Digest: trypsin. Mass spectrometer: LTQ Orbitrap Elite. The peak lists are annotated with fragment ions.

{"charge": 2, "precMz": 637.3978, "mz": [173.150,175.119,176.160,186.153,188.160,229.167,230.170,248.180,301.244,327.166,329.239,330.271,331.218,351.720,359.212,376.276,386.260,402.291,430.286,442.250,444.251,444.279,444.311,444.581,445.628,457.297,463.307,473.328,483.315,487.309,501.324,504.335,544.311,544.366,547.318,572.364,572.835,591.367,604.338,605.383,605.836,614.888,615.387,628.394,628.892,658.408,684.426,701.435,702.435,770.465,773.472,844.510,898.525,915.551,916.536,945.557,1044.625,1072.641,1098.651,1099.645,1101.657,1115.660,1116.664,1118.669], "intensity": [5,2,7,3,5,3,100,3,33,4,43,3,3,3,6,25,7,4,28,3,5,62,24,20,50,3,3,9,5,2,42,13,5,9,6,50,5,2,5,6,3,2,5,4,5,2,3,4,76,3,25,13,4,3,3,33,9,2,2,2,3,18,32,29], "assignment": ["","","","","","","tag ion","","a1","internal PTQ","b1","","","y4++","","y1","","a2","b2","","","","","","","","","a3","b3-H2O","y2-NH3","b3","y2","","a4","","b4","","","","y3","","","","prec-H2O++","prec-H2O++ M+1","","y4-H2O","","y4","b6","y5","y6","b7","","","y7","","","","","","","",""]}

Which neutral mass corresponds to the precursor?
1272.781 Da = 2 × (m/z − 1.00728).

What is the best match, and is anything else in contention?
[TMT6plex]-VTAAPTQK[TMT6plex] (prob. 99%)

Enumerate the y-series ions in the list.
y1, y2, y3, y4, y5, y6 and y7.

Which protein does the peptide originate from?
Nucleolar and coiled-body phosphoprotein 1 (Nolc1, P41777), residues 266 to 273.

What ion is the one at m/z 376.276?
Peak m/z 376.276 -> y1: the last residue (K), charge 1+.

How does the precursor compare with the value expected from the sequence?
theoretical_mz=637.3976; error=+0.2 ppm.